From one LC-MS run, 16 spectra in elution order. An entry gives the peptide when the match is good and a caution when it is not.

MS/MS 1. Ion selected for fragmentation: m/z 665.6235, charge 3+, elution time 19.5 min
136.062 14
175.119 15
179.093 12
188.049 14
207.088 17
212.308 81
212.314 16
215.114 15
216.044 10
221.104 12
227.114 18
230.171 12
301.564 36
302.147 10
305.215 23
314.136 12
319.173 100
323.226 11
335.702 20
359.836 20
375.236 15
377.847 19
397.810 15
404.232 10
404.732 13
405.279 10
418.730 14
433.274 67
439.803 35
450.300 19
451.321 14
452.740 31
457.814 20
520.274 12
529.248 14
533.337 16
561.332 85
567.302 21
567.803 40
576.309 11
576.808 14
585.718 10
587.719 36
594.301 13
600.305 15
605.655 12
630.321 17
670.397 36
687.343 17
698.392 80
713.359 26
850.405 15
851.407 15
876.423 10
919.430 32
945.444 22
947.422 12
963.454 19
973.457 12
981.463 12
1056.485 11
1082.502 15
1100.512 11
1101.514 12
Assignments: 319.173 y3 +SRG; 433.274 b1 +(tmtpro)-Q; 561.332 b2 +Q; 698.392 b3 +H; 215.114 y2-NH3; 302.147 y3-NH3; 630.321 y6-H3PO4; 452.740 b5-H3PO4^2+; 405.279 a1; 533.337 a2; 670.397 a3; 305.215 whole tag
Hits:
  (tmtpro)-QQHHS(ph)YTS(ph)LESRG selected as M+1 [40%]
  (tmtpro)-QQHHS(ph)Y(ph)TSLESRG selected as M+1 [10%]
Same sequence; the site is what is uncertain.

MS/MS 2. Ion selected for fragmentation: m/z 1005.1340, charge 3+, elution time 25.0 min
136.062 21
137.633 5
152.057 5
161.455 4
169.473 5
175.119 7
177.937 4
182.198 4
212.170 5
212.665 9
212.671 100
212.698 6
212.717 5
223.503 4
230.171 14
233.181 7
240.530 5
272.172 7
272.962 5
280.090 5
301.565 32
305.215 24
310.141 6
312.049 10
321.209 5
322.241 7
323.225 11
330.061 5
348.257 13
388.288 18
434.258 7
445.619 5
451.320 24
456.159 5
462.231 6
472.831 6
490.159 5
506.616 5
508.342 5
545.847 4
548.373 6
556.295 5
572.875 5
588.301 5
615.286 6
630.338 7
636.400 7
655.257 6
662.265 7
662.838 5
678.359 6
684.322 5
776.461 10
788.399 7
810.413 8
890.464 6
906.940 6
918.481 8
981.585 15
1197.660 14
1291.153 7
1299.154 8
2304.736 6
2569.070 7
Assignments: 451.320 y1 +K(tmtpro); 508.342 y2 +G; 636.400 y3 +Q; 556.295 y7^2+; 434.258 b1 +(tmtpro)-E; 981.585 b3 +K(tmtpro)D; 1197.660 b5 +TD; 776.461 y5-CH4SO; 305.215 whole tag
Hits:
  (tmtpro)-EK(tmtpro)DTDS(ph)TGS(ph)PDRDGM(ox)QGK(tmtpro) selected as M+1 [50%]
  (tmtpro)-EK(tmtpro)DTDST(ph)GS(ph)PDRDGM(ox)QGK(tmtpro) selected as M+1 [25%]
  (tmtpro)-EK(tmtpro)DTDS(ph)T(ph)GSPDRDGM(ox)QGK(tmtpro) selected as M+1 [15%]
Same sequence; the site is what is uncertain.
Source protein: Isoform 6 of SH3-containing GRB2-like protein 3-interacting protein 1 (Sgip1, Q8VD37-6)

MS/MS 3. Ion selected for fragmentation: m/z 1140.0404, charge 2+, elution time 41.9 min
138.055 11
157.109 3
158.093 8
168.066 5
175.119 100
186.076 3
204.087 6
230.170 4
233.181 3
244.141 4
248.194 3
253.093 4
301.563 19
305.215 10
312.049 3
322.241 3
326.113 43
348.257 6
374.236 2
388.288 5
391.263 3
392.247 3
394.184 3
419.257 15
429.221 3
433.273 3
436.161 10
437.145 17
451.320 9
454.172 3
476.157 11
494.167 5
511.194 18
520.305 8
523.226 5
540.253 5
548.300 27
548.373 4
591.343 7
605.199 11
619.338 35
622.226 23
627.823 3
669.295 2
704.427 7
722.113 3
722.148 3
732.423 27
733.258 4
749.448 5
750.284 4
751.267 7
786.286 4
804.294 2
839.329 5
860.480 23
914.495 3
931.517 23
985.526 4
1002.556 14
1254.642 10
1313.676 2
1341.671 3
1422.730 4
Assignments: 175.119 y1 +R; 326.113 y2 +C(triox); 454.172 y3 +Q; 511.194 y4 +G; 839.329 y7 +AQE; 419.257 b1 +(tmtpro)-N; 548.300 b2 +E; 619.338 b3 +A; 732.423 b4 +I; 860.480 b5 +Q; 931.517 b6 +A; 1002.556 b7 +A; 1254.642 b9 +HD; 627.823 b9^2+; 1341.671 b10 +S; 157.109 y1-H2O; 158.093 y1-NH3; 436.161 y3-H2O; 437.145 y3-NH3; 494.167 y4-NH3; 622.226 y5-H2O; 750.284 y6-H2O; 751.267 y6-NH3; 914.495 b6-NH3; 985.526 b7-NH3; 1422.730 b11-H2O; 391.263 a1; 520.305 a2; 591.343 a3; 704.427 a4; 1313.676 a10; 253.093 int. HD; 305.215 whole tag
Hits:
  (tmtpro)-NEAIQAAHDSVAQEGQC(triox)R [90%]
Monoisotopic mass: 2278.0569 Da; Bond coverage: 14 of 17; Source protein: Ubiquitin carboxyl-terminal hydrolase isozyme L1 (Uchl1, Q9R0P9); Order not shown by the fragments: H8-D9, A12-E14

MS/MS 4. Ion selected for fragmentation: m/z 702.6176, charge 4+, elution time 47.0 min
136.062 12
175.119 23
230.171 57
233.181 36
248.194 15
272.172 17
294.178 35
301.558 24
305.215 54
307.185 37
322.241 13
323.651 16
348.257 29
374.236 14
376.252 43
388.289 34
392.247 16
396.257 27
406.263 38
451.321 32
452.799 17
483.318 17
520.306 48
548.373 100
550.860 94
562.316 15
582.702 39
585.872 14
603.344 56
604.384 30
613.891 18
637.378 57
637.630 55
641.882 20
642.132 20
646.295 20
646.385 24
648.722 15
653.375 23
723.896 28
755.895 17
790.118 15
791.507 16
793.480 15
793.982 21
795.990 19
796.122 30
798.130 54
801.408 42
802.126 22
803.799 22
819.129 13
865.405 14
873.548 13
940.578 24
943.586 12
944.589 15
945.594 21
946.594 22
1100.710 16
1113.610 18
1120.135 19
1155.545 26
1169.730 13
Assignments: 451.321 y1 +K(tmtpro); 548.373 y2 +P; 791.507 y4 +SR; 396.257 y4^2+; 452.799 y5^2+ +I; 1100.710 y7 +PV; 550.860 y7^2+; 406.263 b1 +(tmtpro)-T; 520.306 b2 +N; 1169.730 y8-H2O; 873.548 y11-H3PO4^2+; 603.344 b3-H3PO4; 865.405 b5-H3PO4; 305.215 whole tag
Hits:
  (tmtpro)-TNT(ph)M(ox)N(deam)GS(ph)K(tmtpro)SPVISRPK(tmtpro) selected as M+1 [85%]
Monoisotopic mass: 2805.4319 Da; Bond coverage: 7 of 15; Source protein: Protein enabled homolog (Enah, Q03173); Order not shown by the fragments: T3-S9, P10-V11, S13-R14

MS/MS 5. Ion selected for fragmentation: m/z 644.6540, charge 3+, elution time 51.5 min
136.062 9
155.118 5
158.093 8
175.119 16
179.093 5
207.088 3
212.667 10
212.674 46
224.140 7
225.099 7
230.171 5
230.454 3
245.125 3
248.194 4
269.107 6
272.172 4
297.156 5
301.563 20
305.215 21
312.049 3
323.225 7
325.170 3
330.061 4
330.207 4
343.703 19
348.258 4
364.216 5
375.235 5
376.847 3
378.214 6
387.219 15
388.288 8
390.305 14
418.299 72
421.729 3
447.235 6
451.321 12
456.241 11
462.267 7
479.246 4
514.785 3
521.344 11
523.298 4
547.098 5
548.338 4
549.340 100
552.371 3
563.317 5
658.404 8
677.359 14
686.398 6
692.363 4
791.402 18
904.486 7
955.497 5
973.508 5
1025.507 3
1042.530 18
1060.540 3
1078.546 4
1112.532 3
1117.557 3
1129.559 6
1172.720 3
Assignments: 175.119 y1 +R; 375.235 y3 +IS; 462.267 y4 +S; 563.317 y5 +T; 677.359 y6 +N; 791.402 y7 +N; 904.486 y8 +L; 1078.546 y10 +SS; 418.299 b1 +(tmtpro)-L; 549.340 b2 +M; 686.398 b3 +H; 343.703 b3^2+; 158.093 y1-NH3; 245.125 y2-NH3; 973.508 y9-H2O; 1060.540 y10-H2O; 378.214 b4-H3PO4^2+; 421.729 b5-H3PO4^2+; 390.305 a1; 521.344 a2; 658.404 a3; 269.107 int. MH; 305.215 whole tag
Hits:
  (tmtpro)-LMHS(ph)SSLNNTSISR selected as M+1 [65%]
  (tmtpro)-LMHSS(ph)SLNNTSISR selected as M+1 [20%]
  (tmtpro)-LMHSSS(ph)LNNTSISR selected as M+1 [10%]
Same sequence; the site is what is uncertain.
Source protein: Phosphodiesterase (Pde4b, B1AWC9)

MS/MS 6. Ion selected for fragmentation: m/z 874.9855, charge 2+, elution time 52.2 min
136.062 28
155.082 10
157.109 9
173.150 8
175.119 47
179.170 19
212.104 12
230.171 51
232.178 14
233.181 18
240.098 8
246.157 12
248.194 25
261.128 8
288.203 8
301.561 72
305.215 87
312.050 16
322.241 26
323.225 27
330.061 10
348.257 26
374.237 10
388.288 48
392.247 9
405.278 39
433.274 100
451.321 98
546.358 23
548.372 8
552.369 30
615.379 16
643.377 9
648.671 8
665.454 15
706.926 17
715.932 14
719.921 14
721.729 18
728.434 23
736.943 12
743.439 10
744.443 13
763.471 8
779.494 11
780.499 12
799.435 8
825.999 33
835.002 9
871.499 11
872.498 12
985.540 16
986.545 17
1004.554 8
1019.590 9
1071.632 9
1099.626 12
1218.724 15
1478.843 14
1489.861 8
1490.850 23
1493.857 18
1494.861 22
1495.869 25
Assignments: 451.321 y1 +K(tmtpro); 552.369 y2 +T; 665.454 y3 +L; 779.494 y4 +N; 433.274 b1 +(tmtpro)-Q; 546.358 b2 +L; 615.379 b3-H3PO4; 743.439 b4-H3PO4; 871.499 b5-H3PO4; 985.540 b6-H3PO4; 405.278 a1; 305.215 whole tag; 744.443 b4-H3PO4 isotope; 780.499 y4 isotope; 872.498 b5-H3PO4 isotope; 986.545 b6-H3PO4 isotope
Hits:
  (tmtpro)-QLS(ph)QQNLTK(tmtpro) selected as M+1 [99%]
Monoisotopic mass: 1746.9526 Da; Bond coverage: 6 of 8; Source protein: Adenomatous polyposis coli protein (Apc, Q61315); Order not shown by the fragments: S3-Q5

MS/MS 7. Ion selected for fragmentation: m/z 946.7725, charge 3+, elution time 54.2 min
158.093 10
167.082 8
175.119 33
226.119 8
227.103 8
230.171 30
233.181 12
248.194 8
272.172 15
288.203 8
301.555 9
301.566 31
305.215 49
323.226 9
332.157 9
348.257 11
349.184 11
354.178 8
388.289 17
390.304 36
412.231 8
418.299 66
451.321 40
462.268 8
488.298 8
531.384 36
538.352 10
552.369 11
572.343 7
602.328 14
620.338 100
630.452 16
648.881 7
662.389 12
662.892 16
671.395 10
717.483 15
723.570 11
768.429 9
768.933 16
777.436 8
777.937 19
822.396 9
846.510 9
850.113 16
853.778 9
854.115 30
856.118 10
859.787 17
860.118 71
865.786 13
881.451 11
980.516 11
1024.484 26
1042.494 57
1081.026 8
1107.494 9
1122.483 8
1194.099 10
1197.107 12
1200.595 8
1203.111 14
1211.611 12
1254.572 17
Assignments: 175.119 y1 +R; 349.184 y3 +SS; 462.268 y4 +I; 620.338 y6 +AS; 418.299 b1 +(tmtpro)-I; 531.384 b2 +L; 630.452 b3 +V; 717.483 b4 +S; 158.093 y1-NH3; 332.157 y3-NH3; 602.328 y6-H2O; 671.395 b10-H3PO4^2+; 777.436 b12-H3PO4^2+; 390.304 a1; 305.215 whole tag; 777.937 b12-H3PO4^2+ isotope
Hits:
  (tmtpro)-ILVSSS(ph)RPQSPDHM(ox)S(ph)DASISSR selected as M+1 [30%]
  (tmtpro)-ILVSS(ph)SRPQSPDHM(ox)S(ph)DASISSR selected as M+1 [20%]
  (tmtpro)-ILVSSSRPQS(ph)PDHM(ox)S(ph)DASISSR selected as M+1 [15%]
  (tmtpro)-ILVSS(ph)S(ph)RPQSPDHM(ox)SDASISSR selected as M+1 [10%]
Same sequence; the site is what is uncertain.

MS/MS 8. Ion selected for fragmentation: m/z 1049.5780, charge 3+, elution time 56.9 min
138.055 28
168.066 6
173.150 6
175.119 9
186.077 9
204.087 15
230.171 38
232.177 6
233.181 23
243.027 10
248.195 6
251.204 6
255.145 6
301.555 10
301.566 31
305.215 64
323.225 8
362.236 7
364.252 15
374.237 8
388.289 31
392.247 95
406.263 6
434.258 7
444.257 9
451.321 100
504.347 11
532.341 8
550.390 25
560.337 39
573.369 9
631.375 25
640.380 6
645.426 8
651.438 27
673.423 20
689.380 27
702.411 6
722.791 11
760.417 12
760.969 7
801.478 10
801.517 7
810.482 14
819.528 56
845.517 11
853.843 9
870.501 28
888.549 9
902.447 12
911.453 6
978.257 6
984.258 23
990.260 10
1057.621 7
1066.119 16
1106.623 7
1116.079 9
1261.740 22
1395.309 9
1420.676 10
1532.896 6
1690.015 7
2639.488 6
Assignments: 451.321 y1 +K(tmtpro); 550.390 y2 +V; 651.438 y3 +T; 819.528 y5 +PA; 392.247 b1 +(tmtpro)-S; 560.337 b3 +PA; 689.380 b4 +E; 760.417 b5 +A; 801.517 y5-H2O; 888.549 y6-H3PO4; 760.969 y9-H3PO4^2+; 1261.740 b7-H3PO4; 631.375 b7-H3PO4^2+; 364.252 a1; 532.341 a3; 504.347 int. AK(tmtpro); 801.478 int. PAEAK(tmtpro); 305.215 whole tag
Hits:
  (tmtpro)-SPAEAK(tmtpro)S(ph)PAEAK(tmtpro)S(ph)PATVK(tmtpro) selected as M+1 [99%]
Monoisotopic mass: 3144.6979 Da; Bond coverage: 8 of 17; Source protein: Neurofilament heavy polypeptide (Nefh, P19246); Order not shown by the fragments: P2-A3, K6-S13, P14-A15

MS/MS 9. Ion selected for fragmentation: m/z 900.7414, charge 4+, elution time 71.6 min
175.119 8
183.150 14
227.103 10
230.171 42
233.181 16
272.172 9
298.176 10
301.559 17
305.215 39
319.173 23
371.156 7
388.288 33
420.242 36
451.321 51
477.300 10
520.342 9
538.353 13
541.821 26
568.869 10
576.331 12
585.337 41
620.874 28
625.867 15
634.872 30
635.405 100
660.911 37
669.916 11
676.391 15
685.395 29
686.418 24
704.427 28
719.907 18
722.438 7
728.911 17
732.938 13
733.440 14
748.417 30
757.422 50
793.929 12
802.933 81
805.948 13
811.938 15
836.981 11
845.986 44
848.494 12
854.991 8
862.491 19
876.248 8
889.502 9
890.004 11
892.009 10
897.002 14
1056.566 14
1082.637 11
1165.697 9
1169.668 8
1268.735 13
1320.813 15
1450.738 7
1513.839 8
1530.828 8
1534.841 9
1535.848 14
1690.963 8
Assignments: 451.321 y1 +K(tmtpro); 538.353 y2 +S; 635.405 y3 +P; 420.242 b1 +(tmtpro)-D; 477.300 b3^2+ +K(tmtpro)T; 1082.637 b4 +E; 541.821 b4^2+; 1169.668 b5 +S; 585.337 b5^2+; 1268.735 b6 +V; 634.872 b6^2+; 685.395 b7^2+ +T; 728.911 b8^2+ +S; 1513.839 b9 +G; 757.422 b9^2+; 805.948 b10^2+ +P; 862.491 b11^2+ +L; 520.342 y2-H2O; 704.427 y4-H3PO4; 568.869 y5-H3PO4^2+; 1320.813 y7-H3PO4; 660.911 y7-H3PO4^2+; 732.938 y9-H3PO4^2+; 1690.963 y11-H3PO4; 845.986 y11-H3PO4^2+; 889.502 y12-H3PO4^2+; 576.331 b5-H2O^2+; 625.867 b6-H2O^2+; 676.391 b7-H2O^2+; 719.907 b8-H2O^2+; 748.417 b9-H2O^2+; 897.002 b12-H2O^2+; 227.103 int. PE; 298.176 int. PLS; 371.156 int. SPEG; 305.215 whole tag; 733.440 y9-H3PO4^2+ isotope; 890.004 y12-H3PO4^2+ isotope
Hits:
  (tmtpro)-DK(tmtpro)TESVTSGPLSPEGSPSK(tmtpro)S(ph)PSK(tmtpro) selected as M+1 [80%]
  (tmtpro)-DK(tmtpro)TESVTSGPLSPEGSPS(ph)K(tmtpro)SPSK(tmtpro) selected as M+1 [15%]
Same sequence; the site is what is uncertain.
Source protein: Beta-adducin (Add2, Q9QYB8)

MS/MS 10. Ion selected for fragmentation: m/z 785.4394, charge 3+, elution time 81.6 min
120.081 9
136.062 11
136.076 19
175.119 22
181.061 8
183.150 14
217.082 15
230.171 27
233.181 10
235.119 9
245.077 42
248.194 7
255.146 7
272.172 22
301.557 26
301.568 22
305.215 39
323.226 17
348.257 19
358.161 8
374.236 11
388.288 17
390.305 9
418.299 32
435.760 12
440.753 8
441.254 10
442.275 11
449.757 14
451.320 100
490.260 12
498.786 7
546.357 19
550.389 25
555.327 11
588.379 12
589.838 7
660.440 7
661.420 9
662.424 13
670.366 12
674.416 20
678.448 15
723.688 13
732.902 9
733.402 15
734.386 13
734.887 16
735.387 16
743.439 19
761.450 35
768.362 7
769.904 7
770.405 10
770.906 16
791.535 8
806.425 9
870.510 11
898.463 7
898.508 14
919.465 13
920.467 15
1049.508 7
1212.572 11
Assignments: 451.320 y1 +K(tmtpro); 550.389 y2 +V; 678.448 y3 +Q; 791.535 y4 +I; 418.299 b1 +(tmtpro)-L; 546.357 b2 +Q; 674.416 b3 +Q; 761.450 b4 +S; 898.508 b5 +H; 449.757 b5^2+; 660.440 y3-H2O; 661.420 y3-NH3; 670.366 y9-H2O^2+; 743.439 b4-H2O; 440.753 b5-H2O^2+; 390.305 a1; 870.510 a5; 305.215 whole tag; 441.254 b5-H2O^2+ isotope; 662.424 y3-NH3 isotope
Hits:
  (tmtpro)-LQQSHPLS(ph)ASQIQVK(tmtpro) selected as M+2 [60%]
  (tmtpro)-LQQSHPLSAS(ph)QIQVK(tmtpro) selected as M+2 [40%]
Same sequence; the site is what is uncertain.
Source protein: Spectrin alpha chain, non-erythrocytic 1 (Sptan1, P16546)

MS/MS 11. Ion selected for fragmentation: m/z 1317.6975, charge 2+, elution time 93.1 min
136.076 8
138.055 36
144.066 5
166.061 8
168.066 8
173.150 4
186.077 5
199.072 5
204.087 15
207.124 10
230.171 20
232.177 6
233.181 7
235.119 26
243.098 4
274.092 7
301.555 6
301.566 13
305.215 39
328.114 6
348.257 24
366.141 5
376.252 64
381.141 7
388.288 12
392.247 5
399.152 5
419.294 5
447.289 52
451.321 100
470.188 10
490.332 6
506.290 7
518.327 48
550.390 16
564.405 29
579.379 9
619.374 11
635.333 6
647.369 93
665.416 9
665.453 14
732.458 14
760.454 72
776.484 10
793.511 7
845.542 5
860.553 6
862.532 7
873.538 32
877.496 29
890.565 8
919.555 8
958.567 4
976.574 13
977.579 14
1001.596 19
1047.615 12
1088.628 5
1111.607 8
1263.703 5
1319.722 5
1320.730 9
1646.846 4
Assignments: 451.321 y1 +K(tmtpro); 564.405 y2 +L; 665.453 y3 +T; 793.511 y4 +Q; 376.252 b1 +(tmtpro)-A; 447.289 b2 +A; 518.327 b3 +A; 647.369 b4 +E; 760.454 b5 +L; 873.538 b6 +L; 1001.596 b7 +Q; 1088.628 b8 +S; 776.484 y4-NH3; 862.532 y5-H3PO4; 919.555 y6-H3PO4; 976.574 y7-H3PO4; 1047.615 y8-H3PO4; 1319.722 y11-H3PO4; 348.257 a1; 419.294 a2; 490.332 a3; 619.374 a4; 732.458 a5; 845.542 a6; 305.215 whole tag; 977.579 y7-H3PO4 isotope; 1320.730 y11-H3PO4 isotope
Hits:
  (tmtpro)-AAAELLQSQGSQAGGS(ph)QTLK(tmtpro) selected as M+1 [99%]
Monoisotopic mass: 2632.3719 Da; Bond coverage: 12 of 19; Source protein: Septin-6 (Septin6, Q9R1T4); Order not shown by the fragments: Q9-S16

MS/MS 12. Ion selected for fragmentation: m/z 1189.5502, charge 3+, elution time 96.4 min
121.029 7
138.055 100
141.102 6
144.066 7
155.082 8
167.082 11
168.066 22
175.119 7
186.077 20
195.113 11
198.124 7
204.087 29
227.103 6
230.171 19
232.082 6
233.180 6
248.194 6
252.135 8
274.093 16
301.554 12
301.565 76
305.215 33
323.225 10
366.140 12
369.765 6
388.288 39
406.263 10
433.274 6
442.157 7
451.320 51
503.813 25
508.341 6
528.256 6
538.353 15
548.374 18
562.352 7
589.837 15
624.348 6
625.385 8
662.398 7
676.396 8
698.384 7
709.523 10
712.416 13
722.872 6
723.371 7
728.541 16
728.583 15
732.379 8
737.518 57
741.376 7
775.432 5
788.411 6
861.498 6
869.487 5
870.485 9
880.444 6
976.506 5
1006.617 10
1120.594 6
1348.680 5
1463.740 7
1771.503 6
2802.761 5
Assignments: 451.320 y1 +K(tmtpro); 538.353 y2 +S; 625.385 y3 +S; 712.416 y4 +S; 870.485 y6 +SA; 737.518 b1 +(tmtpro)-K(tmtpro); 1006.617 b4 +PGD; 503.813 b4^2+; 589.837 b6^2+ +GD; 1463.740 y13-H3PO4; 624.348 b7-H2O^2+; 880.444 b11-H3PO4^2+; 709.523 a1; 252.135 int. PPG; 442.157 int. PGDGD; 305.215 whole tag
Hits:
  (tmtpro)-K(tmtpro)PGDGDSFYS(ph)DFPPGGS(ph)TN(deam)SASSSK(tmtpro) selected as M+1 [55%]
  (tmtpro)-K(tmtpro)PGDGDS(ph)FYSDFPPGGS(ph)TNSASSSK(tmtpro) selected as M+2 [15%]
  (tmtpro)-K(tmtpro)PGDGDS(ph)FYSDFPPGGST(ph)NSASSSK(tmtpro) selected as M+2 [10%]

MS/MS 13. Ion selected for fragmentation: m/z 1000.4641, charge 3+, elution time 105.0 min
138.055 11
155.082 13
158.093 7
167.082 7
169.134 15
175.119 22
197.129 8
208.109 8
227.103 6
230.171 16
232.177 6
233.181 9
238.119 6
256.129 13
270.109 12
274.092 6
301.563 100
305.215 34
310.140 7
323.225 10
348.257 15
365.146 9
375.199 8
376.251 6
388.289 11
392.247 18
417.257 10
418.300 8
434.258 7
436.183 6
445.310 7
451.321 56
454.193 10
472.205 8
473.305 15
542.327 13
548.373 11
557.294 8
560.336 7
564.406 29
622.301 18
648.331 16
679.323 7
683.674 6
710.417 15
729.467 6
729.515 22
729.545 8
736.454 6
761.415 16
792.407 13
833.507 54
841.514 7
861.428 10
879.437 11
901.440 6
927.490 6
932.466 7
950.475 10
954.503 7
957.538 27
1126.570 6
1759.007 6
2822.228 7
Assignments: 451.321 y1 +K(tmtpro); 564.406 y2 +L; 736.454 y4 +GD; 833.507 y5 +P; 417.257 y5^2+; 392.247 b1 +(tmtpro)-S; 622.301 b3 +DD; 679.323 b4 +G; 792.407 b5 +L; 879.437 b6 +S; 950.475 b7 +A; 861.428 b6-H2O; 932.466 b7-H2O; 238.119 int. PGT-H2O; 256.129 int. PGT; 270.109 int. PGD; 472.205 int. PGTSE; 305.215 whole tag
Hits:
  (tmtpro)-SDDGLSAAS(ph)S(ph)PEPGTSELPGDLK(tmtpro) selected as M+1 [45%]
  (tmtpro)-SDDGLSAASS(ph)PEPGTS(ph)ELPGDLK(tmtpro) selected as M+1 [15%]
  (tmtpro)-SDDGLSAASS(ph)PEPGT(ph)SELPGDLK(tmtpro) selected as M+1 [10%]
  (tmtpro)-SDDGLSAAS(ph)SPEPGTS(ph)ELPGDLK(tmtpro) selected as M+1 [5%]
Same sequence; the site is what is uncertain.
Source protein: B-cell lymphoma/leukemia 11B (Bcl11b, Q99PV8)

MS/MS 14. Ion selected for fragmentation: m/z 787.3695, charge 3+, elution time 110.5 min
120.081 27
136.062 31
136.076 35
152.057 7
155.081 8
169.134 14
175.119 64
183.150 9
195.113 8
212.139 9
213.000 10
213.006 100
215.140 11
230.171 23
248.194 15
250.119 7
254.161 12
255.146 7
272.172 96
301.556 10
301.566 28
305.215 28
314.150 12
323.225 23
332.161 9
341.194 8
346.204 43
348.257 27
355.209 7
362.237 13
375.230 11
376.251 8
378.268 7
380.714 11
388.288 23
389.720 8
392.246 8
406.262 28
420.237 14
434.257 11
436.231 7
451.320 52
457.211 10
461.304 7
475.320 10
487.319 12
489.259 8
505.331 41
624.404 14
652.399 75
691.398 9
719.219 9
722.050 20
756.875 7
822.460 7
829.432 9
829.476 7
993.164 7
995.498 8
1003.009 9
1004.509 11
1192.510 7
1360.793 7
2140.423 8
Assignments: 175.119 y1 +R; 272.172 y2 +P; 406.262 b1 +(tmtpro)-T; 505.331 b2 +V; 652.399 b3 +F; 254.161 y2-H2O; 255.146 y2-NH3; 341.194 y3-H3PO4; 691.398 y6-H3PO4; 346.204 y6-H3PO4^2+; 389.720 y7-H3PO4^2+; 487.319 b2-H2O; 378.268 a1; 624.404 a3; 120.081 Imm-F; 136.076 Imm-Y; 305.215 whole tag
Hits:
  (tmtpro)-TVFPFS(ph)YQESPPRS(ph)PR selected as M+1 [40%]
  (tmtpro)-TVFPFSYQES(ph)PPRS(ph)PR selected as M+1 [25%]
  (tmtpro)-TVFPFSY(ph)QESPPRS(ph)PR selected as M+1 [15%]
Same sequence; the site is what is uncertain.
Source protein: 5'-AMP-activated protein kinase subunit gamma-2 (Prkag2, Q91WG5)

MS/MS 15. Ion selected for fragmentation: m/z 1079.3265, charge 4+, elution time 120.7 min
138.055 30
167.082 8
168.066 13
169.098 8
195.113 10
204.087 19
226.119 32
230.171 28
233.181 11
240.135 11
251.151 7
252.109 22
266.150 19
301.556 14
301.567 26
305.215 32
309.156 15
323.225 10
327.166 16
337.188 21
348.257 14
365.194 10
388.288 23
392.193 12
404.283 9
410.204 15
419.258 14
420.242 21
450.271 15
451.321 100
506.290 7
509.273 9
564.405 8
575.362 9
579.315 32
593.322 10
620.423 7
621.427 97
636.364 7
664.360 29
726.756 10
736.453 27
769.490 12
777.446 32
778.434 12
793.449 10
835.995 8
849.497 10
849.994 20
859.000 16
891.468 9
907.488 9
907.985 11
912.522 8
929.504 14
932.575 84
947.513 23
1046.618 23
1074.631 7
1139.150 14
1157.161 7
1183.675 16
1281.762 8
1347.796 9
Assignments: 451.321 y1 +K(tmtpro); 564.405 y2 +I; 621.427 y3 +G; 736.453 y4 +D; 932.575 y6 +PV; 1046.618 y7 +N; 1183.675 y8 +H; 419.258 b1 +(tmtpro)-N; 506.290 b2 +S; 593.322 b3 +S; 664.360 b4 +A; 777.446 b5 +I; 947.513 b7-H3PO4; 907.488 b12-H3PO4^2+; 636.364 a4; 169.098 int. PA; 195.113 int. PP; 226.119 int. PQ; 240.135 int. PAA; 251.151 int. IH; 252.109 int. HN; 266.150 int. PPA; 309.156 int. PQT-H2O; 327.166 int. PQT; 337.188 int. PPAA; 365.194 int. IHN; 450.271 int. PPAAL; 579.315 int. PPAALE; 305.215 whole tag; 907.985 b12-H3PO4^2+ isotope
Hits:
  (tmtpro)-NSSAITS(ph)PK(tmtpro)GS(ph)LPPAALEPQTTVIHNPVDGIK(tmtpro) selected as M+2 [55%]
  (tmtpro)-NSSAIT(ph)SPK(tmtpro)GS(ph)LPPAALEPQTTVIHNPVDGIK(tmtpro) selected as M+2 [10%]
  (tmtpro)-NSSAIT(ph)SPK(tmtpro)GS(ph)LPPAALEPQ(deam)TTVIHNPVDGIK(tmtpro) selected as M+1 [5%]
  (tmtpro)-NSSAITS(ph)PK(tmtpro)GSLPPAALEPQT(ph)TVIHNPVDGIK(tmtpro) selected as M+2 [5%]

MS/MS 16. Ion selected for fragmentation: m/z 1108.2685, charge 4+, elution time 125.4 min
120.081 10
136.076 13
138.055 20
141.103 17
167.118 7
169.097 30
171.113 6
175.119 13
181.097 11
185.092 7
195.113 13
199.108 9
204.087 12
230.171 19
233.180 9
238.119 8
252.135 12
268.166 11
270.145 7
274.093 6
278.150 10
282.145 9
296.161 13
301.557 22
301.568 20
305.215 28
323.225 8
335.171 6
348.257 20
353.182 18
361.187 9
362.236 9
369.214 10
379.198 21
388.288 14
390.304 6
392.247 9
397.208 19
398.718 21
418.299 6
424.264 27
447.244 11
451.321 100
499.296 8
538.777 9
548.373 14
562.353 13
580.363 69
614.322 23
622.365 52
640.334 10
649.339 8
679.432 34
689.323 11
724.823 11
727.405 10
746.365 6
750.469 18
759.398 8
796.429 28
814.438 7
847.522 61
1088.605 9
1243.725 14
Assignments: 451.321 y1 +K(tmtpro); 580.363 y2 +E; 679.432 y3 +V; 750.469 y4 +A; 847.522 y5 +P; 424.264 y5^2+; 1243.725 y9; 622.365 y9^2+; 362.236 b1 +(tmtpro)-G; 499.296 b2 +H; 614.322 b3 +D; 727.405 b4 +L; 689.323 b10^2+; 562.353 y2-H2O; 796.429 b5-H3PO4; 398.718 b5-H3PO4^2+; 447.244 b6-H3PO4^2+; 640.334 b10-H3PO4^2+; 141.103 int. PA-CO; 167.118 int. PP-CO; 169.097 int. PA; 171.113 int. AV; 181.097 int. PT-H2O; 195.113 int. PP; 199.108 int. PT; 252.135 int. TPA-H2O; 268.166 int. PAV; 270.145 int. TPA; 278.150 int. PPT-H2O; 296.161 int. PPT; 369.214 int. PLAS; 397.208 int. PPTT; 136.076 Imm-Y; 305.215 whole tag
Hits:
  (tmtpro)-GHDLS(ph)PLASDILTNTS(ph)GSM(ox)DEGDDYLPPTTPAVEK(tmtpro) selected as M+2 [20%]
  (tmtpro)-GHDLS(ph)PLASDILT(ph)NTSGSM(ox)DEGDDYLPPTTPAVEK(tmtpro) selected as M+2 [20%]
  (tmtpro)-GHDLS(ph)PLASDILTNTSGS(ph)M(ox)DEGDDYLPPTTPAVEK(tmtpro) selected as M+2 [20%]
  (tmtpro)-GHDLS(ph)PLASDILTNT(ph)SGSM(ox)DEGDDYLPPTTPAVEK(tmtpro) selected as M+2 [15%]
Same sequence; the site is what is uncertain.

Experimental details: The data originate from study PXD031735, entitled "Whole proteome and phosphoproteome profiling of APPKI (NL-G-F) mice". The material is from Mus musculus. Peptides were produced with trypsin as the protease. Measured on Q Exactive HF (HCD).